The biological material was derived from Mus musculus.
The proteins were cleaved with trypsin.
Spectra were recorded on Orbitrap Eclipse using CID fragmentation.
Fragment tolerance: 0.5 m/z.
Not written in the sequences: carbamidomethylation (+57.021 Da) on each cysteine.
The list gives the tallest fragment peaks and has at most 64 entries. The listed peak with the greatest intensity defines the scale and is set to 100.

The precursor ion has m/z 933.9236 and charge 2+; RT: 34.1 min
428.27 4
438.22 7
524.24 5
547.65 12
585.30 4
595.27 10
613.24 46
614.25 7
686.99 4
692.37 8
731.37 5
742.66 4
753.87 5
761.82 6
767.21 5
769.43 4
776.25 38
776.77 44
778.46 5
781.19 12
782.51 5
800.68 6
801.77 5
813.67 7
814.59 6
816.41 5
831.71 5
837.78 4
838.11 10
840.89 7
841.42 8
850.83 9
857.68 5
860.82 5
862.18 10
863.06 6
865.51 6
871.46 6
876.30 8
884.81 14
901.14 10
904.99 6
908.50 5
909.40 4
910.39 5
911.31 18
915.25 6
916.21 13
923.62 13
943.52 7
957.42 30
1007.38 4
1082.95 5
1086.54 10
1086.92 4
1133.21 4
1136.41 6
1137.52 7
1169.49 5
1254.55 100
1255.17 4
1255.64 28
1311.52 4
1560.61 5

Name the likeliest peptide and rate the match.
GEEPAEPAEPEPTEAWK
Confidence: 99%
Competing matches: none found

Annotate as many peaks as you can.
* 585.30 = a6
* 595.27 = b6-18
* 613.24 = b6
* 614.25 = b6 M+1
* 692.37 = y12(2+) or b7-18
* 731.37 = y6
* 776.77 = y14(2+)
* 781.19 = b8
* 840.89 = y15(2+)
* 910.39 = b9
* 957.42 = y8
* 1007.38 = b10
* 1086.54 = y9
* 1136.41 = b11
* 1254.55 = y11

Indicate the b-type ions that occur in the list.
b6, b8, b9, b10 and b11.